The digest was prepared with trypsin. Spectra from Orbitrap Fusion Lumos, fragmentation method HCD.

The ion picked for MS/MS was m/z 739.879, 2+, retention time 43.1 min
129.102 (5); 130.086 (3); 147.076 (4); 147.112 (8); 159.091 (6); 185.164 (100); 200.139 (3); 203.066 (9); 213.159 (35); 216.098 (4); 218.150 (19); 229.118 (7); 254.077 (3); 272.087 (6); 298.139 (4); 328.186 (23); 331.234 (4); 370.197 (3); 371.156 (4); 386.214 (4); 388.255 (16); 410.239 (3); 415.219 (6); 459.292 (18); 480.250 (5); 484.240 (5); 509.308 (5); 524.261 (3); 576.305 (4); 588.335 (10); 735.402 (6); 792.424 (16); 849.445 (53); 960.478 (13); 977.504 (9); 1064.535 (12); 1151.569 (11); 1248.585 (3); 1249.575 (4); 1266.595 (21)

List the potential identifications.
VIDSSQGGFEAGIAK
Confidence: 99%

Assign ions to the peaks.
129.102 y1-18
130.086 y1-17
147.112 y1
185.164 a2
200.139 y2-18
203.066 DS internal
213.159 b2
216.098 SQ internal
218.150 y2
229.118 ID internal
328.186 b3
331.234 y3
388.255 y4
415.219 b4
459.292 y5
480.250 y10-18^2+
484.240 b5-18
524.261 y11-17^2+
588.335 y6
735.402 y7
792.424 y8
849.445 y9
960.478 y10-17
977.504 y10
1064.535 y11
1151.569 y12
1248.585 y13-18
1249.575 y13-17
1266.595 y13

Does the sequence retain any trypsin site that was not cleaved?
There are none.

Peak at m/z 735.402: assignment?
The m/z 735.402 peak is y7, meaning the last 7 residues (FEAGIAK), charge 1+.